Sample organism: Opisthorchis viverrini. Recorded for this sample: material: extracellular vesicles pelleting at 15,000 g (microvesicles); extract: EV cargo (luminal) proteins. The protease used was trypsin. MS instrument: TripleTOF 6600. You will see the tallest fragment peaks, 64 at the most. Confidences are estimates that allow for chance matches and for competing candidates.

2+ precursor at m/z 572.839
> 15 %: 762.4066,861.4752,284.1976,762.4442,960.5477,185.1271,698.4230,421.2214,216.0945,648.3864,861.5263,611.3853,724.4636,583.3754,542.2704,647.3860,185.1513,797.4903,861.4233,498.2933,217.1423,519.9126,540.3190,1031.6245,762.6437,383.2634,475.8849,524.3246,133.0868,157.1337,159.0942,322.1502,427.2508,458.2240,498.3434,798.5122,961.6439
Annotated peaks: 322.1502 is y2 +M(ox)R; 421.2214 is y3 +V; 647.3860 is y5 +LL; 762.4066 is y6 +D; 861.4752 is y7 +V; 960.5477 is y8 +V; 185.1271 is b2 +LA; 284.1976 is b3 +V; 383.2634 is b4 +V; 498.2933 is b5 +D; 611.3853 is b6 +L; 724.4636 is b7 +L; 157.1337 is a2; 583.3754 is a6; 427.2508 is int. VVDL
Possible sequences:
1. LAVVDLLVM(ox)R, probability 0.99
Modifications: oxidation on M9
Elemental formula: C51H93N13O14S
Theoretical neutral mass: 1143.6686 Da
Explained intensity: 53%
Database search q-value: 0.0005